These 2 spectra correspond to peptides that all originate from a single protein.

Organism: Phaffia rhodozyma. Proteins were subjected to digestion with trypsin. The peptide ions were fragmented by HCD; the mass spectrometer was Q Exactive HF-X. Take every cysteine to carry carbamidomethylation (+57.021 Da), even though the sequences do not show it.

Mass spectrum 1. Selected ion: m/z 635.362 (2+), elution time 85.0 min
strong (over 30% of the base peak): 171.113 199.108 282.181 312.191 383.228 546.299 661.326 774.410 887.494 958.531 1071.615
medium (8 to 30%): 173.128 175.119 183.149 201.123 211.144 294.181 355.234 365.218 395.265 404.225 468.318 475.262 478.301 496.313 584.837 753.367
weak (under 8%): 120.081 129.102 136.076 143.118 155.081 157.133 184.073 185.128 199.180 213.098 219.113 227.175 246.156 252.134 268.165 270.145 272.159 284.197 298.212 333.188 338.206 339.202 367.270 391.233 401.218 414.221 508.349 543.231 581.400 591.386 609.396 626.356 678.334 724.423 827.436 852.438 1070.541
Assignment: TPLALLDAAASAR (confidence 0.99)
Peak annotations: 175.119 y1, 246.156 y2, 333.188 y3, 404.225 y4, 475.262 y5, 546.299 y6, 661.326 y7, 774.410 y8, 887.494 y9, 958.531 y10, 1071.615 y11, 584.837 y12++, 199.108 b2, 312.191 b3, 383.228 b4, 496.313 b5, 609.396 b6, 724.423 b7, 294.181 b3-H2O, 365.218 b4-H2O, 478.301 b5-H2O, 591.386 b6-H2O, 171.113 a2, 284.197 a3, 355.234 a4, 468.318 a5, 581.400 a6, 626.356 precursor-H2O++, 157.133 int(LA-CO), 183.149 int(PL-CO), 185.128 int(LA), 199.180 int(LL-CO), 211.144 int(PL), 227.175 int(LL), 282.181 int(PLA), 298.212 int(LAL), 395.265 int(PLAL), 508.349 int(PLALL)

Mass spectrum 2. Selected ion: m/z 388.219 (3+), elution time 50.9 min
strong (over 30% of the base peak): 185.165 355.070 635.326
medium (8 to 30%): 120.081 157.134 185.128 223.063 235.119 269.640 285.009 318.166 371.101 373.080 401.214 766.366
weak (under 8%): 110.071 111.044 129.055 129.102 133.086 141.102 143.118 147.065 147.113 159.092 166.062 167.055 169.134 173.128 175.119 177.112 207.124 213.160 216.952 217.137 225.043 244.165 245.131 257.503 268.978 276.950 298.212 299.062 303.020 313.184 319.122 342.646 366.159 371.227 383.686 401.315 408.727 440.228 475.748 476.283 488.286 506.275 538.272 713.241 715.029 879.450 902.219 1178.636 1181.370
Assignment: VLAIMPHPER (confidence 0.99)
Peak annotations: 175.119 y1, 401.214 y3, 538.272 y4, 269.640 y4++, 635.326 y5, 318.166 y5++, 766.366 y6, 383.686 y6++, 879.450 y7, 440.228 y7++, 475.748 y8++, 213.160 b2, 185.165 a2, 298.212 int(LAI), 366.159 int(MPH), 110.071 immonium H

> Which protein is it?
Phosphoribosylformylglycinamidine synthase (A0A0F7SFA4).

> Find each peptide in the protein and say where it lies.
TPLALLDAAASAR (818-830), VLAIMPHPER (1389-1398).

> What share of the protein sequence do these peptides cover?
The coverage comes to 23 of 1435 residues, or 2%.